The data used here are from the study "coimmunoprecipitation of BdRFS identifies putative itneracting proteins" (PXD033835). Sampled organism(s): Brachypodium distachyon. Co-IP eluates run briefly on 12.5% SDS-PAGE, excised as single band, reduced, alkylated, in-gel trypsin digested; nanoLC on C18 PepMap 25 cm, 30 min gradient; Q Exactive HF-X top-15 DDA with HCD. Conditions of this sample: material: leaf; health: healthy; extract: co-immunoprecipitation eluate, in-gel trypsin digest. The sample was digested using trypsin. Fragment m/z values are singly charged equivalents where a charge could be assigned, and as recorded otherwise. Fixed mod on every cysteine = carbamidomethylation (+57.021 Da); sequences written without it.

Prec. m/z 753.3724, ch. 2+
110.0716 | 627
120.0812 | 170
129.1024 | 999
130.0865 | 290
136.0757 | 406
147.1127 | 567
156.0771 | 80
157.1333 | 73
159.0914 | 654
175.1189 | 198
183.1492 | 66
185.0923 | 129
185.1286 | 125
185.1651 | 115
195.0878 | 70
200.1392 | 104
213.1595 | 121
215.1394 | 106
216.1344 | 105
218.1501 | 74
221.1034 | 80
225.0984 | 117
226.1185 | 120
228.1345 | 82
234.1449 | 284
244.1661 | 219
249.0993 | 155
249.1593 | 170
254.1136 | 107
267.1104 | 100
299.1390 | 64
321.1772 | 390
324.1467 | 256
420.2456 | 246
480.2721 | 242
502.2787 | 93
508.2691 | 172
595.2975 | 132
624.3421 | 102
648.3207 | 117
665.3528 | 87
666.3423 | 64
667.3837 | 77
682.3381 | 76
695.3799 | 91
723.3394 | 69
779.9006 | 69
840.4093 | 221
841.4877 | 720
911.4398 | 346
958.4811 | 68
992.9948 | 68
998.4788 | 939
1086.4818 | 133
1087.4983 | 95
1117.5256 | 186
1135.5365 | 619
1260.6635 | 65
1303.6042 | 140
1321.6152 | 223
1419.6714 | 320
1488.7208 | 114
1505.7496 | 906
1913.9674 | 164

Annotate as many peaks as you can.
147.1127 → y1
234.1449 → y2
321.1772 → y3
420.2456 → y4
682.3381 → y6
840.4093 → y8
911.4398 → y9
998.4788 → y10
1135.5365 → y11
1321.6152 → y12
185.1286 → b2
508.2691 → b4
595.2975 → b5
666.3423 → b6
129.1024 → y1-H2O
130.0865 → y1-NH3
216.1344 → y2-H2O
1117.5256 → y11-H2O
1303.6042 → y12-H2O
648.3207 → b6-H2O
157.1333 → a2
480.2721 → a4
225.0984 → HS internal
324.1467 → WH internal
110.0716 → imm H
120.0812 → imm F
159.0914 → imm W

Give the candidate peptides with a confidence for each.
1. LAWHSAGTFDVSSK (99%)

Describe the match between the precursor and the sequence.
Calculated m/z: 753.3728; error: -0.5 ppm.

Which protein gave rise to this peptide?
L-ascorbate peroxidase (LOC100838031, I1H6P1), residues 39 to 52.

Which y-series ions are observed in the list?
y1, y2, y3, y4, y6, y8, y9, y10, y11 and y12.